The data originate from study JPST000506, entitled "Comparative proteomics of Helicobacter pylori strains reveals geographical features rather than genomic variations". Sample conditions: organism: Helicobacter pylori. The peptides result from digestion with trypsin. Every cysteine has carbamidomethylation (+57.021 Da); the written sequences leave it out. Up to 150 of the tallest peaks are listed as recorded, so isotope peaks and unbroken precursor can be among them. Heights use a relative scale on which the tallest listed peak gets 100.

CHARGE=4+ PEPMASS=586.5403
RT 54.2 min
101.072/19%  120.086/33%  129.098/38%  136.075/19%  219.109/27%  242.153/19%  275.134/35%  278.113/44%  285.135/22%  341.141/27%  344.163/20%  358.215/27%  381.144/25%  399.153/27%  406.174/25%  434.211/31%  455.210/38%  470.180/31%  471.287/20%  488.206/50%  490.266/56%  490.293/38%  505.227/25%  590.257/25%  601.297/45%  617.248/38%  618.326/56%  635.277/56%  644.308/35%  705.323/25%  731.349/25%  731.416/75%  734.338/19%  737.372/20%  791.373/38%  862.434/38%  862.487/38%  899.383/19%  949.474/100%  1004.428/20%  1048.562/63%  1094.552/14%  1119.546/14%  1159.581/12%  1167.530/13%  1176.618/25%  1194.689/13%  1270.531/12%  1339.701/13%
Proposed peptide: EESAAFVGVNYQVSMIQNQTK
Confidence: 99%
Modifications: none; Formula: C101H159N27O35S; Calculated monoisotopic mass: 2342.1213 Da; Cleavages seen: 12 of 20; Measured neutral mass: 2342.132 Da; Peptide ends: one end was not made by the enzyme; Residues the ladder does not order: E1-A5, V9-N10, N18-K21
Fragment matches:
949.47,y8
731.42,y6
1048.56,y9
490.27,y4
618.33,y5
635.28,b6
488.21,b5
601.30,y5-NH3
617.25,b6-H2O
791.37,b8
862.43,y7
434.21,internal GVNY
470.18,b5-H2O
358.22,y3-H2O
399.15,b4-H2O
1176.62,y10
406.17,internal NYQ
242.15,internal IQ
101.07,immonium Q
136.08,immonium Y
734.34,b7
1167.53,b11
1339.70,y11
1159.58,y10-NH3